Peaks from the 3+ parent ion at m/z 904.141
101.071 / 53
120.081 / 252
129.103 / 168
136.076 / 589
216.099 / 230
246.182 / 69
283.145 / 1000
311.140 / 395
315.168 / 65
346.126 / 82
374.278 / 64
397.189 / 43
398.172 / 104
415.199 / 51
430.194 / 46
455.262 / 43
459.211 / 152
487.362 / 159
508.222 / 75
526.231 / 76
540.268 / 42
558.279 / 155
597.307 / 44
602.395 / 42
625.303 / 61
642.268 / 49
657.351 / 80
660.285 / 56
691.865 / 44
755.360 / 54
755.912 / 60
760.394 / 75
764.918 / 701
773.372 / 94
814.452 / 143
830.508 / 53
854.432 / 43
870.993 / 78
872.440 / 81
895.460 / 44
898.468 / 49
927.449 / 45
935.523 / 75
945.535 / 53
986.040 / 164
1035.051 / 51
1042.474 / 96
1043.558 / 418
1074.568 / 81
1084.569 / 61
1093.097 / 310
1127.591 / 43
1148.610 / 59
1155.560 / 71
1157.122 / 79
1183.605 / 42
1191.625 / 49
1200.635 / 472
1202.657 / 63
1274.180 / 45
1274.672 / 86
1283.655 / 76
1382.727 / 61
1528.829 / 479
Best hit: YFSQVDTELVPTQKEDEVDLKVK
Estimated probability: 0.99
Alternative assignments: none
Modifications: none | Formula: C121H192N28O42 | Share of listed intensity explained: 86% | Bond coverage: 18 of 22 | Protein match: Outer membrane protein assembly factor BamA (bamA, Q729H8) | Species: Nitratidesulfovibrio vulgaris | Neutral mass: 2709.401 Da
Matched peaks: 101.071 [imm(Q)], 120.081 [imm(F)], 129.103 [y_1-H2O], 136.076 [imm(Y)], 216.099 [internal-SQ], 246.182 [y_2], 283.145 [a_2], 311.140 [b_2], 315.168 [internal-SQV], 346.126 [internal-DTE], 374.278 [y_3], 398.172 [b_3], 430.194 [internal-SQVD], 455.262 [internal-PTQK], 459.211 [internal-DTEL], 487.362 [y_4], 508.222 [b_4-H2O], 526.231 [b_4], 597.307 [a_5], 602.395 [y_5], 625.303 [b_5], 657.351 [y_11-NH3++], 755.912 [y_13-H2O++], 764.918 [y_13++], 814.452 [y_14++], 830.508 [y_7], 870.993 [y_15++], 898.468 [prec-NH3+++], 935.523 [y_16++], 945.535 [y_8], 986.040 [y_17++], 1035.051 [y_18-NH3++], 1043.558 [y_18++], 1074.568 [y_9], 1084.569 [y_19-NH3++], 1093.097 [y_19++], 1148.610 [y_20-NH3++], 1157.122 [y_20++], 1191.625 [y_21-H2O++], 1200.635 [y_21++], 1202.657 [y_10], 1274.180 [y_22++], 1274.672 [y_22++ iso1], 1528.829 [y_13]

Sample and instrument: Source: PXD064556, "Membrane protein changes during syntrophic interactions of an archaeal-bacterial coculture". The study covers Nitratidesulfovibrio vulgaris str. Hildenborough and Methanococcus maripaludis S2. The sample: material: whole cells; medium: CCMA medium, anaerobic, 37 °C; time: stationary phase. Digested with trypsin. Note that the data were acquired on Orbitrap Exploris 480 with HCD fragmentation.